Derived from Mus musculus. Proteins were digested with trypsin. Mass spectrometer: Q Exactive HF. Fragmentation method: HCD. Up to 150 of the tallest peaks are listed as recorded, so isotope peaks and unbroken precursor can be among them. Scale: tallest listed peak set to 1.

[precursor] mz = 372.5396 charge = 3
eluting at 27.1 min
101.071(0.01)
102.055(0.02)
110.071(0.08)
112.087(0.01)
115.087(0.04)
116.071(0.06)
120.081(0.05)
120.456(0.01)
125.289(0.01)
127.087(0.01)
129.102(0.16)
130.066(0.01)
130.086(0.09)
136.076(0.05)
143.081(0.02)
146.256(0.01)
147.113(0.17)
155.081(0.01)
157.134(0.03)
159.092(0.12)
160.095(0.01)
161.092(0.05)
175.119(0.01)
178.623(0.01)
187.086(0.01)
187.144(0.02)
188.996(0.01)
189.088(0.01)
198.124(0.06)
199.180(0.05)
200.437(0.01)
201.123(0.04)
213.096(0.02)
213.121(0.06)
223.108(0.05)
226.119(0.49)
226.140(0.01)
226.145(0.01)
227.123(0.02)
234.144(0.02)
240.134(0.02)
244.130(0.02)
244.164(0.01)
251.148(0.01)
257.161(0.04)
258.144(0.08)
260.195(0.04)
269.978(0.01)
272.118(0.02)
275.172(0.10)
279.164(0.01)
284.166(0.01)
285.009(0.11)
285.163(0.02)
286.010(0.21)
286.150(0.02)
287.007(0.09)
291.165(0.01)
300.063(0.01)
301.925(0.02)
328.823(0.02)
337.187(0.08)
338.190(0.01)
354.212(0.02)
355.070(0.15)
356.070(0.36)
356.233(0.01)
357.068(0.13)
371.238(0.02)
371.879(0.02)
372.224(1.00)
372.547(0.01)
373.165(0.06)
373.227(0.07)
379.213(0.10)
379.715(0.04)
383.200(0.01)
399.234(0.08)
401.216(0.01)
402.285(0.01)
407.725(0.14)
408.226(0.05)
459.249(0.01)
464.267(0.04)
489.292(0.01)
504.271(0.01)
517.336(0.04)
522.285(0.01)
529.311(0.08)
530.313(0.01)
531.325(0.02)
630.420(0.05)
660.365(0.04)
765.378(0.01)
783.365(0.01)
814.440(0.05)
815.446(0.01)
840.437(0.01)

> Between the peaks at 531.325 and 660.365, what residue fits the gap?
Gap of 129.040 observed, consistent with residue mass 129.043 for glutamate (E).

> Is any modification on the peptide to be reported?
No modification to report.

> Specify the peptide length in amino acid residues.
It has 10 residues.

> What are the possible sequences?
STLGPEEVRK
Certainty: very high

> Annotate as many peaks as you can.
147.113	y1
402.285	y3
531.325	y4
660.365	y5
379.213	y6(2+)
814.440	y7
407.725	y7(2+)
464.267	y8(2+)
189.088	b2
129.102	y1-H2O
130.086	y1-NH3
257.161	y4-H2O(2+)
161.092	a2
102.055	immonium E
112.087	immonium R-NH3
379.715	y6(2+) iso1
408.226	y7(2+) iso1
815.446	y7 iso1

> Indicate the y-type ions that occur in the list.
y1, y3, y4, y5, y6, y7 and y8.